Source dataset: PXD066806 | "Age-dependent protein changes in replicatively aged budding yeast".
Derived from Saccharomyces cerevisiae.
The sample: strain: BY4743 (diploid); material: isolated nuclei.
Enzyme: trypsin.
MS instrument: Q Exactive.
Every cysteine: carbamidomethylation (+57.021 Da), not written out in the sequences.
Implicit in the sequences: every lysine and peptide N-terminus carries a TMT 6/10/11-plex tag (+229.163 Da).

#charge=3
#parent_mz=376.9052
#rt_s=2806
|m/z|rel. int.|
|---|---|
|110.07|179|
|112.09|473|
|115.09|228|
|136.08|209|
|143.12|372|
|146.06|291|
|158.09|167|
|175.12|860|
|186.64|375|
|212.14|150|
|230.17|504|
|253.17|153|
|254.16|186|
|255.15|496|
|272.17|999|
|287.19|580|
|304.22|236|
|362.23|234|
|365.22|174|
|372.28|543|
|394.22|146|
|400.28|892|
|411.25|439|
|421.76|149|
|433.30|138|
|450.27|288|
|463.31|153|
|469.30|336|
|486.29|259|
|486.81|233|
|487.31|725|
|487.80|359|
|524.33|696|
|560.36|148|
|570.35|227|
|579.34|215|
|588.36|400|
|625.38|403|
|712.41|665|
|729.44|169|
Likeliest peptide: GISTLRPR
Match confidence: 99%
Mods: only the fixed ones
Error: -3.5 ppm
Cleavages seen: 6 of 7
Residues the ladder does not order: L5-R6
Fragment assignments: 272.17 is y2; 400.28 is b2; 175.12 is y1; 487.31 is b3; 524.33 is y4-NH3; 712.41 is y6-NH3; 287.19 is b1; 372.28 is a2; 230.17 is intact tag; 255.15 is y2-NH3; 112.09 is immonium R-NH3; 411.25 is y3-NH3; 625.38 is y5-NH3; 588.36 is b4; 469.30 is b3-H2O; 570.35 is b4-H2O; 254.16 is y2-H2O; 365.22 is y6++; 729.44 is y6; 158.09 is y1-NH3; 421.76 is y7++; 560.36 is a4